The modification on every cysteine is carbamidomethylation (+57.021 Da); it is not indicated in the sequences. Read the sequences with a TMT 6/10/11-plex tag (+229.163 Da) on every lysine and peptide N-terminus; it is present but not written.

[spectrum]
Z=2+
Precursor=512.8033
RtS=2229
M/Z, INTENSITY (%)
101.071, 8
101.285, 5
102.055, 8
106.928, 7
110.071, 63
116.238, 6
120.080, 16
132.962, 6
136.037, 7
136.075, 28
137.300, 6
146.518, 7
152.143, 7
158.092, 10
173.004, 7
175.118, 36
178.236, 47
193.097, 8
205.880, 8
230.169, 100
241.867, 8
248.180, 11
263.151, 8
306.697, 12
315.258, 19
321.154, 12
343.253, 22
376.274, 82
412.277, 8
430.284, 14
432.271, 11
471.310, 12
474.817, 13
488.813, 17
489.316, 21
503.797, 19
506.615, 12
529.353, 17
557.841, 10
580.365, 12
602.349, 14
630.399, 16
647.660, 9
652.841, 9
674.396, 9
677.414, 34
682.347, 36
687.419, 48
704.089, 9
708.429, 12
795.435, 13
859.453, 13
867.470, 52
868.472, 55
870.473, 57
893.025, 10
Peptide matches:
  ISVTGYR (confidence 0.98)
Modified residues: only the fixed ones
Precursor error: +0.5 ppm
Intensity explained: 34%
Backbone bonds with an ion: 6 of 6
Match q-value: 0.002
Peak labels: 230.169 -> whole tag, 687.419 -> b5, 682.347 -> y6, 175.118 -> y1, 136.075 -> imm Y, 343.253 -> b1, 503.797 -> p-H2O²⁺, 315.258 -> a1, 529.353 -> b3, 630.399 -> b4, 430.284 -> b2, 321.154 -> y2-NH3, 158.092 -> y1-NH3, 412.277 -> b2-H2O

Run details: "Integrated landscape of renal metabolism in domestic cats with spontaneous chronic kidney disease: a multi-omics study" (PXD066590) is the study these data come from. The sample was obtained from Felis catus. Proteins were subjected to digestion with trypsin. The instrument in this experiment was Orbitrap Fusion Lumos.